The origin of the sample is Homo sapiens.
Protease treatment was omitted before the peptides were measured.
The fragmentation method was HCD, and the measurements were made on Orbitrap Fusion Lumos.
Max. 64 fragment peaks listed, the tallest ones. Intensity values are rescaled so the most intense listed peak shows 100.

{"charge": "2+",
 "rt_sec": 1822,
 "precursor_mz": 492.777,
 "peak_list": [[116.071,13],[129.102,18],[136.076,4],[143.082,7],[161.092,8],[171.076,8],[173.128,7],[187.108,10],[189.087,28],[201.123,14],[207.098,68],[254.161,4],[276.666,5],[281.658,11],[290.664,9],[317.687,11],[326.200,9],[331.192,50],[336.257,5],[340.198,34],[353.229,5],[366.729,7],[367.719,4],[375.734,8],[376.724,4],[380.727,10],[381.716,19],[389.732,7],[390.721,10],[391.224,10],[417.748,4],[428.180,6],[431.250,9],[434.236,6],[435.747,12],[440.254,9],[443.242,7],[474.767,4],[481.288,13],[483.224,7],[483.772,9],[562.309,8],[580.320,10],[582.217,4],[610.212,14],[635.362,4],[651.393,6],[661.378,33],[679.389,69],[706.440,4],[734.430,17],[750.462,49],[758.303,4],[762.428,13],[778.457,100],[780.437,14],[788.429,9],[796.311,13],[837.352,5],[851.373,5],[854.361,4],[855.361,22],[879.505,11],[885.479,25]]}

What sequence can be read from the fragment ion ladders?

The neutral mass calculated from the precursor m/z 492.777 and charge 2+ is 983.539 Da.

Reading the y ions from the C-terminus, with water plus a proton (19.018) as the start:
y2 207.098: +188.080 = a gap that fits G + M, or S + T (order open)
y 788.429: +581.331 = a gap that this step does not resolve
y 885.479: +97.050 = P
Remainder from the last y ion to MH+: 99.07 = V

Here is the b series, read from the N-terminus and starting from a proton (1.007):
b 353.229: +352.222 = a gap that this step does not resolve
b 481.288: +128.059 = Q
b 679.389: +198.101 = a gap that fits P + T (order open)
b 778.457: +99.068 = V
b 879.505: +101.048 = T
From the end of the b ladder to the whole peptide (MH+, less water): 87.03 = S

The complement of y 788.429 lies 156.10 from b 353.229: R

What the steps support is VPRQ[198.101 Da]VTS; they leave the rest open.

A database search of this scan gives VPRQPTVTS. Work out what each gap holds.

Gap 198.101 -> PT (198.100)
The peptide's calculated mass is 983.540 Da.

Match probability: 99%
Fragment annotation: 173.13: TV-CO internal; 189.09: y2-H2O; 201.12: TV internal; 207.10: y2; 254.16: PR internal; 331.19: b6-H2O 2+; 340.20: b6 2+; 353.23: b3; 380.73: b7-H2O 2+; 389.73: b7 2+; 431.25: b8-H2O 2+; 434.24: y8-H2O 2+; 440.25: b8 2+; 443.24: y8 2+; 481.29: b4; 483.77: prec-H2O 2+; 580.32: PRQPT internal; 651.39: a6; 661.38: b6-H2O; 679.39: b6; 750.46: a7; 778.46: b7; 788.43: y7; 879.51: b8; 885.48: y8